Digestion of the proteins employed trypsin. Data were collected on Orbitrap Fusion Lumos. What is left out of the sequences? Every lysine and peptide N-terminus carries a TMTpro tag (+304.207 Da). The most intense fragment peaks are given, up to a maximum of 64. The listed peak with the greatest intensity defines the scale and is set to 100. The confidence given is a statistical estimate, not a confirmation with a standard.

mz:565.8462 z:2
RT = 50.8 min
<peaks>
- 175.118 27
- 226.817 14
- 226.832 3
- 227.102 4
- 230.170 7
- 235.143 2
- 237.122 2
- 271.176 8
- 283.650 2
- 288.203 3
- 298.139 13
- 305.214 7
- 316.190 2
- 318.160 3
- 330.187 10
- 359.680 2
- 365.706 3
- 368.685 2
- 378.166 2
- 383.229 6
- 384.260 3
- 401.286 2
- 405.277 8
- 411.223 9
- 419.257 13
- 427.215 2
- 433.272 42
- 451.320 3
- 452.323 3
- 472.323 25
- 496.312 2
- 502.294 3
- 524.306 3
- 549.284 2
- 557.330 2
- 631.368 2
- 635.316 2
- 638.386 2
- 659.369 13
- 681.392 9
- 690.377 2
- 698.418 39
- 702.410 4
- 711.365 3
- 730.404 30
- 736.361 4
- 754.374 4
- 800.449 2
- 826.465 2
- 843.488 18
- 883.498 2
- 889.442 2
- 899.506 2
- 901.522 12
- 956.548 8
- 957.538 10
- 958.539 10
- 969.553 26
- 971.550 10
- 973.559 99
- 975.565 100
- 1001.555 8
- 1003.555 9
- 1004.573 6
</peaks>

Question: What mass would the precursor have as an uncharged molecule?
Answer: First m/z − 1.00728, then × 2: 1129.678 Da.

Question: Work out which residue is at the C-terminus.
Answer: Arginine, R.

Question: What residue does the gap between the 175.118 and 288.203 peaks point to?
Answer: The match is leucine or isoleucine (L/I): gap 113.085, residue mass 113.084.

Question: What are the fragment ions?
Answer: y1 (175.118); y2-NH3 (271.176); y2 (288.203); int. PEA (298.139); cleaved tag (305.214); y3-NH3 (384.260); y3 (401.286); a1 (405.277); int. PEAI (411.223); b1 (433.272); y4 (472.323); int. PEAIL (524.306); p-NH3 2+ (557.330); a3 (631.368); b3 (659.369); y6-NH3 (681.392); y6 (698.418); a4 (702.410); b4 (730.404); b5-NH3 (826.465); b5 (843.488)

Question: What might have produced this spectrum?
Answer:
1) QPEAILR	98%

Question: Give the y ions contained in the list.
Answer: y1, y2, y3, y4 and y6.

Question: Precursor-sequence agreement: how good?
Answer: -0.1 ppm, based on a calculated m/z of 565.8463.

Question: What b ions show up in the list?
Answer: b1, b3, b4 and b5.